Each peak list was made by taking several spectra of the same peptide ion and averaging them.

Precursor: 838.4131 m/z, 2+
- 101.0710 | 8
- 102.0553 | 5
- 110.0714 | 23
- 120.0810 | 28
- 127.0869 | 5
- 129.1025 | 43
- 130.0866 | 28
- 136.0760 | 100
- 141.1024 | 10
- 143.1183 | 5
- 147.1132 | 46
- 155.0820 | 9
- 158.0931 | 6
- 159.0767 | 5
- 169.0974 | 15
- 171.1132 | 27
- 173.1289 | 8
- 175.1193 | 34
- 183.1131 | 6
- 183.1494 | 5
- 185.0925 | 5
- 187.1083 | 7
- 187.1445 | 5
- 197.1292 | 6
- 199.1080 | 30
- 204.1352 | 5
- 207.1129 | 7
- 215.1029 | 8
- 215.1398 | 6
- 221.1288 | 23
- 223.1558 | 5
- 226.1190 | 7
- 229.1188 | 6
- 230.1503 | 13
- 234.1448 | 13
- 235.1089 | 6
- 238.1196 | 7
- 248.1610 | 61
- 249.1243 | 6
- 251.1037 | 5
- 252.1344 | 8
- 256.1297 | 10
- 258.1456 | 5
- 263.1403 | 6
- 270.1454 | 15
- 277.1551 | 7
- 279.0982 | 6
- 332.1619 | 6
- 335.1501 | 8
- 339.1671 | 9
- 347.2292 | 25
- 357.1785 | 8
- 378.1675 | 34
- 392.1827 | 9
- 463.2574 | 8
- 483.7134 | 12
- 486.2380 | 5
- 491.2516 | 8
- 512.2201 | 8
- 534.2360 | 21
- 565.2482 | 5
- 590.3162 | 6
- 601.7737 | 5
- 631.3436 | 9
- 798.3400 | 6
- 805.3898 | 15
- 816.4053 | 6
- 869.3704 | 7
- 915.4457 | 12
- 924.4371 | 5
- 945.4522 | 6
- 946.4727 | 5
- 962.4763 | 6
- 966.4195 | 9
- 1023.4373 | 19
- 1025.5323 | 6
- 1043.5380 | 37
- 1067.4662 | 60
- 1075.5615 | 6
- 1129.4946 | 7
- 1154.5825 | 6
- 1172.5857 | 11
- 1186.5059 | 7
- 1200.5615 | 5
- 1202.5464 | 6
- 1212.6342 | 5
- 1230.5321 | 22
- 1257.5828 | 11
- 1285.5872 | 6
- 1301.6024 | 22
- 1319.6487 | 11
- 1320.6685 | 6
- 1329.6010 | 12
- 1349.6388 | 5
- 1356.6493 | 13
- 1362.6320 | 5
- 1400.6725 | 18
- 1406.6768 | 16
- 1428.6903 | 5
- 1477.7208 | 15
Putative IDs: {"TPASFEPSIDYVVTK, carrying a sodium ion in place of a proton (+21.982 Da) at an undetermined site": "99%"}
From protein: Carbamoyl phosphate synthase large chain (carB, P00968); Residues: 344-358
Fragment ions: F immonium at 120.0810; y1-H2O at 129.1025; y1-NH3 at 130.0866; Y immonium at 136.0760; internal PA-CO at 141.1024; y1 at 147.1132; internal AS at 159.0767; internal PA at 169.0974; a2 at 171.1132; internal PS at 185.0925; b2 at 199.1080; internal SF-CO at 207.1129; internal ID at 229.1188; y2-H2O at 230.1503; internal SF at 235.1089; internal PAS-H2O at 238.1196; y2 at 248.1610; internal DY-CO at 251.1037; b3-H2O at 252.1344; internal PAS at 256.1297; internal YV at 263.1403; b3 at 270.1454; internal DY at 279.0982; b4-H2O at 339.1671; y3 at 347.2292; b4 at 357.1785; internal DYV at 378.1675; internal IDY at 392.1827; internal YVVT at 463.2574; b5-H2O at 486.2380; internal IDYV at 491.2516; b10 at 1067.4662; y10-H2O at 1154.5825; y10 at 1172.5857; a11 at 1202.5464; b11 at 1230.5321; a12 at 1301.6024; y11 at 1319.6487; y11 isotope at 1320.6685; b12 at 1329.6010; y12 at 1406.6768; y13 at 1477.7208

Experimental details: Taxon: Escherichia coli. The fragments were produced by HCD.